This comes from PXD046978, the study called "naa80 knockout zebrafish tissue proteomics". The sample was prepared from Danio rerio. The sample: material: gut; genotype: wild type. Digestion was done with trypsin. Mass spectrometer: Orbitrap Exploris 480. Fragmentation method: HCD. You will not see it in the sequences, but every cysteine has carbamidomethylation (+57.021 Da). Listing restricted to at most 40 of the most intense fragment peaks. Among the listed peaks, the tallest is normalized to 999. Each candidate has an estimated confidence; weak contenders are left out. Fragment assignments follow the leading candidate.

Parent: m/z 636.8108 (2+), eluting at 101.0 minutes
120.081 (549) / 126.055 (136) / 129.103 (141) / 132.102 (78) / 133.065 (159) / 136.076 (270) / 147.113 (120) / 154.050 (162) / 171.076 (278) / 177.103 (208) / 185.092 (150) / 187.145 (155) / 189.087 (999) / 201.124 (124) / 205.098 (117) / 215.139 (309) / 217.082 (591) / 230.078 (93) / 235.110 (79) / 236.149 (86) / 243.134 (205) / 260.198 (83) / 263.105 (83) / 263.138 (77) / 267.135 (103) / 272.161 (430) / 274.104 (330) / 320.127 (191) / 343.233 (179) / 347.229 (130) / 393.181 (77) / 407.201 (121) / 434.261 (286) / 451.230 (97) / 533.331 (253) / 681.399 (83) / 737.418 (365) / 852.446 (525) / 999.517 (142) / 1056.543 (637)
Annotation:
147.113 → y1
260.198 → y2
347.229 → y3
434.261 → y4
533.331 → y5
737.418 → y7
852.446 → y8
999.517 → y9
1056.543 → y10
217.082 → b2
274.104 → b3
129.103 → y1-H2O
189.087 → a2
177.103 → int. GF-CO
201.124 → int. SL
205.098 → int. GF
235.110 → int. FD-CO
263.105 → int. FD
320.127 → int. GFD
120.081 → imm F
Suggested sequence: SEGFDGFVSSLK
Est. probability: 0.99
PTMs: none
Calculated mass: 1271.6034 Da
Mass error: +2.9 ppm
Matched intensity: 65%
Bonds covered: 9 of 11
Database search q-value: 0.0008
Taxon: Danio rerio
Stretches of unproven order: S1-E2, G6-F7